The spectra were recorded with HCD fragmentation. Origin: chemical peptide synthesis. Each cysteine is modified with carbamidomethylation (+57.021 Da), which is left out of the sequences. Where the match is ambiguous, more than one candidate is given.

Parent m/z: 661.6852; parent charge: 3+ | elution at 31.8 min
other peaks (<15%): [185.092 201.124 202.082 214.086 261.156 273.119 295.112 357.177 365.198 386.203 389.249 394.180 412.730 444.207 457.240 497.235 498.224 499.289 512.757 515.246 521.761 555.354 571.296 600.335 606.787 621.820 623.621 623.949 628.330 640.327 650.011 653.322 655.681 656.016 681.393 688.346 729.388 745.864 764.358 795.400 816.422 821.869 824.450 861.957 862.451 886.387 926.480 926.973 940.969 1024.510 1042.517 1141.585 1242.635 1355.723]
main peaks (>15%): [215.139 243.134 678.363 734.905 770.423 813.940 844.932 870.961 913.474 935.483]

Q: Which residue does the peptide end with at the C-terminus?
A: Lysine (K).

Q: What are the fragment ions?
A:
mz,ion
185.092,internal-PS
201.124,internal-TV
202.082,internal-NS
215.139,a2
243.134,b2
261.156,y2
273.119,internal-NSA
357.177,b3
365.198,y6^2
386.203,internal-NSAL
389.249,y3
444.207,b4
457.240,y8^2
497.235,b5-18
498.224,b5-17
512.757,y9-18^2
515.246,b5
521.761,y9^2
571.296,y10^2
600.335,a6
621.820,y11^2
628.330,b6
653.322,internal-PSPQDK
655.681,p-18^3
656.016,p-18^3 M+1
678.363,y12^2
729.388,y6
734.905,y13^2
770.423,y14^2
813.940,y15^2
816.422,y7
824.450,b8-18
861.957,b16^2
862.451,y16-17^2
870.961,y16^2
913.474,y8
926.480,y17-18^2
926.973,y17-17^2
935.483,y17^2
1024.510,y9-18
1042.517,y9
1141.585,y10
1242.635,y11
1355.723,y12

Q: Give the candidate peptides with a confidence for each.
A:
1) LENSALLTVEPSPQDKNK: secure

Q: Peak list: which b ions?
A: b2, b3, b4, b5, b6 and b16.

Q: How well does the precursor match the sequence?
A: +0.9 ppm, based on a calculated m/z of 661.6846.